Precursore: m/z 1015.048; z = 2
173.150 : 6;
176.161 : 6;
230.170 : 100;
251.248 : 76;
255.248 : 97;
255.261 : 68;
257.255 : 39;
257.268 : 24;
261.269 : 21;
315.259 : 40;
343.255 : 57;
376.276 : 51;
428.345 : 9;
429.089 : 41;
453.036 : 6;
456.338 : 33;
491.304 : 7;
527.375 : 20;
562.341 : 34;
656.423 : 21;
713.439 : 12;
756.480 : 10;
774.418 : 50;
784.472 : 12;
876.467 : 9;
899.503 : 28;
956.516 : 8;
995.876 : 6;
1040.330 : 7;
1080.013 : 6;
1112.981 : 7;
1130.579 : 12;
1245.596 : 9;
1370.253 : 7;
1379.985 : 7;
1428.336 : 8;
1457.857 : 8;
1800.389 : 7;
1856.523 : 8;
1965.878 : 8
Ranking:
#1 (+229.16)-IIAEGAN(+0.98)GPTTPDADK(+229.16), near certain
PTMs: a TMT 6/10/11-plex tag on the N-terminus, deamidation on N7 and a TMT 6/10/11-plex tag on K16 | Molecular formula: C82[13C]8H147N19[15N]2O31 | Monoisotopic mass: 2028.0781 Da | Explained intensity: 52% | Backbone bonds with an ion: 12 of 15 | Source protein: Glutamate dehydrogenase (A0A3Q2DEG7) | Residues: 353-368 | Species: Cyprinodon variegatus
Assignments:
173.150 : 6 "unknown";
176.161 : 6 "unknown";
230.170 : 100 "whole tag";
251.248 : 76 "unknown";
255.248 : 97 "unknown";
255.261 : 68 "unknown";
257.255 : 39 "unknown";
257.268 : 24 "unknown";
261.269 : 21 "unknown";
315.259 : 40 "a1";
343.255 : 57 "b1";
376.276 : 51 "y1";
428.345 : 9 "a2";
429.089 : 41 "unknown";
453.036 : 6 "unknown";
456.338 : 33 "b2";
491.304 : 7 "y2";
527.375 : 20 "b3";
562.341 : 34 "y3";
656.423 : 21 "b4";
713.439 : 12 "b5";
756.480 : 10 "a6";
774.418 : 50 "y5";
784.472 : 12 "b6";
876.467 : 9 "unknown";
899.503 : 28 "b7";
956.516 : 8 "b8";
995.876 : 6 "unknown";
1040.330 : 7 "unknown";
1080.013 : 6 "unknown";
1112.981 : 7 "unknown";
1130.579 : 12 "y9";
1245.596 : 9 "y10";
1370.253 : 7 "unknown";
1379.985 : 7 "unknown";
1428.336 : 8 "unknown";
1457.857 : 8 "unknown";
1800.389 : 7 "unknown";
1856.523 : 8 "unknown";
1965.878 : 8 "unknown"

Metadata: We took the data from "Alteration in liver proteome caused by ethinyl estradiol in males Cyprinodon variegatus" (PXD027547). The sample under study is from Cyprinodon variegatus. Experimental condition: run type: fraction series; material: liver; sex: male; TMT mix: 5 ethinyl estradiol 100 ng/L pools and 5 solvent control (DMSO) pools; time: 7 days exposure. The peptides come from proteins digested with trypsin. Instrument for these spectra: LTQ Orbitrap Elite.